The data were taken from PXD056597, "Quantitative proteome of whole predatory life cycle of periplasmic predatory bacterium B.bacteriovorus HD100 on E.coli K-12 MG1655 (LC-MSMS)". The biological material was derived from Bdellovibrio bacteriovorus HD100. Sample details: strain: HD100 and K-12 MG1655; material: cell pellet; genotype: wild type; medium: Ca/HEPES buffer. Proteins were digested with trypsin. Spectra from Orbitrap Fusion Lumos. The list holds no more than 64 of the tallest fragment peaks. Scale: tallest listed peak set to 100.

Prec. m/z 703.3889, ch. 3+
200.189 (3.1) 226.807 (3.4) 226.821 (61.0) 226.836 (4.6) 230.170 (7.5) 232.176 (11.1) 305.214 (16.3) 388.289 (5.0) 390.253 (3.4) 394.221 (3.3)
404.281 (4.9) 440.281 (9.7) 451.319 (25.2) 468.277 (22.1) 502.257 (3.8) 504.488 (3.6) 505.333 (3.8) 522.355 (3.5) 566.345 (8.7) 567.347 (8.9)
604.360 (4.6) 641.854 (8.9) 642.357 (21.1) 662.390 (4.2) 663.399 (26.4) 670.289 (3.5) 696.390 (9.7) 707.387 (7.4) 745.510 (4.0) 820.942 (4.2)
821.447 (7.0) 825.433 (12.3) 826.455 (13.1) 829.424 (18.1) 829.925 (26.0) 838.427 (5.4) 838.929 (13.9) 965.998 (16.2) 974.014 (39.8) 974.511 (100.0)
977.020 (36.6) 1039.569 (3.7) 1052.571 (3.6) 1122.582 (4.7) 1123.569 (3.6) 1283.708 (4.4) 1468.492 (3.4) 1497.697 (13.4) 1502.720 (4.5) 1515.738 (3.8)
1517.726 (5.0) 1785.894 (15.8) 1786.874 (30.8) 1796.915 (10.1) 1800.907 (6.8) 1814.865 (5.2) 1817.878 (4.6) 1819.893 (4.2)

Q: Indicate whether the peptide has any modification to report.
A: Yes, the peptide has a TMTpro tag on the N-terminus and a TMTpro tag on K12.

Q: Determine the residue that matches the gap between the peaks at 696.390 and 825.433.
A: It works out to 129.043, which fits glutamate (E) (residue mass 129.043).

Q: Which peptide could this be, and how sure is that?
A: (tmtpro)-YVEELTSRYPDK(tmtpro) (0.99)

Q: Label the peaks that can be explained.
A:
ion	m/z
y1	451.319
y2	566.345
y3	663.399
y4	826.455
y8	1283.708
y8(2+)	642.357
y11(2+)	820.942
b1	468.277
b2	567.347
b3	696.390
b4	825.433
b6	1039.569
b8(2+)	641.854
b11(2+)	829.424
y6-17	1052.571
a1	440.281
intact tag	305.214
y11(2+)+i	821.447
b11(2+)+i	829.925